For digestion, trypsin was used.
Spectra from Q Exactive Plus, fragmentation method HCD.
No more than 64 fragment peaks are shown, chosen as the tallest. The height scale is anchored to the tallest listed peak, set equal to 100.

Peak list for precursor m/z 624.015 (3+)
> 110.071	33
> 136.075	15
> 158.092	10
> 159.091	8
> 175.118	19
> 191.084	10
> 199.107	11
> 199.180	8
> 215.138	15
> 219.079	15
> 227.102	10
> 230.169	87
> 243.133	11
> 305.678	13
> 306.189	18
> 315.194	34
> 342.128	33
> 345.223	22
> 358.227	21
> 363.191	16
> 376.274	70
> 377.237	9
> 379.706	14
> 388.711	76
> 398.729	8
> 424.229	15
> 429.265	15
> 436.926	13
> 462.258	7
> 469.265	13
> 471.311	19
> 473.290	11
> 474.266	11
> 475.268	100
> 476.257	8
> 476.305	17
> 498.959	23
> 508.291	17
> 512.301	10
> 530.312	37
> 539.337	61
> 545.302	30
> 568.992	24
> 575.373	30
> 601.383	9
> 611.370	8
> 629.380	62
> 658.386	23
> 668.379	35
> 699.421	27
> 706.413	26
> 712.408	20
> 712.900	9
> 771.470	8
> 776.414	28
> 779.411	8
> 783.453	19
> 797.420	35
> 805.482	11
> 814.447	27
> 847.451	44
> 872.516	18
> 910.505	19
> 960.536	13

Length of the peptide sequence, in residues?
It has 12 residues.

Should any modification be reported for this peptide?
Yes. Modification entry: a TMT 6/10/11-plex tag on the N-terminus, oxidation on M5 and a TMT 6/10/11-plex tag on K12.

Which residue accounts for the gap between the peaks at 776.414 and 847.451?
The two peaks differ by 71.037; this matches alanine (A), residue mass 71.037.

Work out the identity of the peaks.
tag ion at 230.17; y1 at 376.27; b4 at 629.38; y2 at 539.34; b6 at 847.45; b3 at 530.31; y3 at 668.38; y4 at 797.42; b5 at 776.41; y5 at 910.51; b6-CH4SO at 783.45; Imm-Y at 136.08; b2 at 429.27; b7 at 960.54; y6++ at 512.30; a4 at 601.38; y4-H2O at 779.41; b4-H2O at 611.37

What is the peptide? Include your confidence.
[TMT6plex]-AQTVM[Oxidation]ALLEEYK[TMT6plex]
Posterior probability: 0.99
Also possible: nothing close

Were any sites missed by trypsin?
No site was missed.

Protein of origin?
Interferon-induced very large GTPase 1 (Gvin1, Q80SU7), residues 1258 to 1269.

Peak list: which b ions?
b2, b3, b4, b5, b6 and b7.

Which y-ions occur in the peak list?
y1, y2, y3, y4, y5 and y6.